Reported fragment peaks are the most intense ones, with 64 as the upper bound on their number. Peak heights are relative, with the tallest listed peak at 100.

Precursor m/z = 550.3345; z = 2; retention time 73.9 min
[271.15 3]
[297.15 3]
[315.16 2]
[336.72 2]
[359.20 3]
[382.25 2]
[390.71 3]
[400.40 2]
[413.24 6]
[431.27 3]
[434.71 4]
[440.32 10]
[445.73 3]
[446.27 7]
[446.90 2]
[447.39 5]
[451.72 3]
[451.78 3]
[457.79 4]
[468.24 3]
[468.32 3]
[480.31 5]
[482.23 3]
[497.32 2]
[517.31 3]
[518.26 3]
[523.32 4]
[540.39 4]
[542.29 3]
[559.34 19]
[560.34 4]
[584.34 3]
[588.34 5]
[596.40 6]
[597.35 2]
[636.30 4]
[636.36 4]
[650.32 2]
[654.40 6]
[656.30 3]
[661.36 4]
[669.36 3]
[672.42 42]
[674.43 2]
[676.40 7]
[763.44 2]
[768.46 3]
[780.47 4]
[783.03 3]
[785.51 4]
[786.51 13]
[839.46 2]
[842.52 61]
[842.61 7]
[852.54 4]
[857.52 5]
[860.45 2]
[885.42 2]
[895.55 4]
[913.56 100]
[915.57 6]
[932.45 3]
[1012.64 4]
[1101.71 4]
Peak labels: 446.27 -> y4, 559.34 -> y5, 672.42 -> y6, 336.72 -> y6 2+, 785.51 -> y7, 842.52 -> y8, 913.56 -> y9, 1012.64 -> y10, 315.16 -> b4, 895.55 -> y9-H2O, 297.15 -> b4-H2O, 523.32 -> b6-H2O, 413.24 -> internal LLEG
Sequence: SVAGILLEGLK
Reliability: very strong, 99%
PTMs: none
Molecular formula: C50H90N12O15
Share of listed intensity explained: 58%
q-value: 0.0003
Measured neutral mass: 1098.654 Da

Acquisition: Protease: trypsin. The instrument was timsTOF Pro.